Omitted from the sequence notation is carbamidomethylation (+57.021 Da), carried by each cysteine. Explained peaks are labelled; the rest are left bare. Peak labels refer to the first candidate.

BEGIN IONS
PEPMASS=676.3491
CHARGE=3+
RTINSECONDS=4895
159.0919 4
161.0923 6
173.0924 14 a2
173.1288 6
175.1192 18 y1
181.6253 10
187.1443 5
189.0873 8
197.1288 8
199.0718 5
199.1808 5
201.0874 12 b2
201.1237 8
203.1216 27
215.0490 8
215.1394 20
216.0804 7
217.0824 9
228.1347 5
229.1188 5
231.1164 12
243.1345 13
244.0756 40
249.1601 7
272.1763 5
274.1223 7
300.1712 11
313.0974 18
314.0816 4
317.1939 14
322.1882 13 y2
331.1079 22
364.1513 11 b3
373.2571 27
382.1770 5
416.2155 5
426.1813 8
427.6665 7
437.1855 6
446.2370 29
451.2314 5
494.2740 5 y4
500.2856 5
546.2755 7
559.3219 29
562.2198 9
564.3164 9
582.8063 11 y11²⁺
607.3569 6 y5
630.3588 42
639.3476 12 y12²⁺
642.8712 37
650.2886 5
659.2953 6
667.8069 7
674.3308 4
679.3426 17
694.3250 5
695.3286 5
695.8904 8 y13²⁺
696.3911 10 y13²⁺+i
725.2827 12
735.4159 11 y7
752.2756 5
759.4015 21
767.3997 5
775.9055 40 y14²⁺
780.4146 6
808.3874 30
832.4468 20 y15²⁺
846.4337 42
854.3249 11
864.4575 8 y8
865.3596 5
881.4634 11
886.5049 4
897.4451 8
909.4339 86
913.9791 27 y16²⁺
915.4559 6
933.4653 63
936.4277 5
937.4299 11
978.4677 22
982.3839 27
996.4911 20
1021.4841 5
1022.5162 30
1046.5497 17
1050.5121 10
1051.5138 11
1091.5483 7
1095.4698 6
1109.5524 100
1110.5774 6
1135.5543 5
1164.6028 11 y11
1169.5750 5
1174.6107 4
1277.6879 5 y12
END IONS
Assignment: AEYLCLIGDKEGALTAFR 99%
Formula: C90H143N23O28S; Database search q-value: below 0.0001; Protein match: 26S proteasome non-ATPase regulatory subunit 6 (Psmd6, G3HIS0); Precursor neutral mass: 2026.025 Da; Stretches of unproven order: A1-E2, G8-K10, G12-A13, T15-A16
Looks chimeric with: MVSDEYEQLSSEALEAAR/3 at m/z 676.65, with b2 231.1164, y3 317.1939, y4 446.2370, y5 559.3219, b5 562.2198, y6 630.3588, b6 725.2827, y7 759.4015, y8 846.4337, b7 854.3249, y9 933.4653, b8 982.3839, y10 1046.5497, b9 1095.4698, y11 1174.6107

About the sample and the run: This sample is of Cricetulus griseus origin. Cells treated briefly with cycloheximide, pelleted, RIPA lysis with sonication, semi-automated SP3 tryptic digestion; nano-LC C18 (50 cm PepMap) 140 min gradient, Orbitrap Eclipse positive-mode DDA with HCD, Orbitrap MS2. Experimental condition: strain: CHO-K1GS (non-antibody producing); material: cell pellet; medium: CD FortiCHO with 4 mM L-glutamine; treatment: cycloheximide before harvest; dose: 100 µg/ml for 5 min; time: 96 h (exponential phase). Proteolysis: trypsin. Data were collected with HCD fragmentation on Orbitrap Eclipse.